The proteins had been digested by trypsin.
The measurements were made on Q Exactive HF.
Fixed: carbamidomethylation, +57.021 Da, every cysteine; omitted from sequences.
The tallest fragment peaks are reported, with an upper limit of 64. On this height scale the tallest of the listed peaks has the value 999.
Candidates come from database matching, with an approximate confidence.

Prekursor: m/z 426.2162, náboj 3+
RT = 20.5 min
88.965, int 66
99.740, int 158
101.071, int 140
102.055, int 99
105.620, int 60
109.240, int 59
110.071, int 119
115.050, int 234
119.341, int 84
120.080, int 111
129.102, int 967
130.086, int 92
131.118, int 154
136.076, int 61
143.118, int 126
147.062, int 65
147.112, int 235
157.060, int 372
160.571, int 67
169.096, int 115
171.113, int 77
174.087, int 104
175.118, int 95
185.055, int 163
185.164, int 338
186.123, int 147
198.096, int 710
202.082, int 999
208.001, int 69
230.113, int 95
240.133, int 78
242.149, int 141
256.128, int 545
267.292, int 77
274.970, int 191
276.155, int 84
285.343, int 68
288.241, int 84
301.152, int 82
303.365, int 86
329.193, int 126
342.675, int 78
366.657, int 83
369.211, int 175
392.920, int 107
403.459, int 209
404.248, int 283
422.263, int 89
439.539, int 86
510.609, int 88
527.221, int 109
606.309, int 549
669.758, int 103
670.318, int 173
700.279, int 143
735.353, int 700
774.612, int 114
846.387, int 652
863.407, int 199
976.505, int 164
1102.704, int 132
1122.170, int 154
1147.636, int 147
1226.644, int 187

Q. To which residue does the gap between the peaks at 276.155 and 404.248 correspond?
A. They sit 128.093 apart, and that matches lysine (K) (residue mass 128.095).

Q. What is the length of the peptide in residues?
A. It has 11 residues.

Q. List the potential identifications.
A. SNVLQESDKEK, probability 99%

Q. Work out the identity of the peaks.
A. 202.082 is b2, 129.102 is y1-H2O, 735.353 is y6, 846.387 is y7-NH3, 606.309 is y5, 404.248 is y3, 147.112 is y1, 863.407 is y7, 976.505 is y8, 185.055 is b2-NH3, 101.071 is Imm-Q, 174.087 is a2, 102.055 is Imm-E, 130.086 is y1-NH3, 276.155 is y2, 301.152 is b3

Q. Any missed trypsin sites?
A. The number of missed sites is 1: after K9.

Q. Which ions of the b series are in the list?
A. b2 and b3.

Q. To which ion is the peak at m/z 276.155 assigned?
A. What appears at m/z 276.155 is y2, namely the last 2 residues (EK), charge 1+.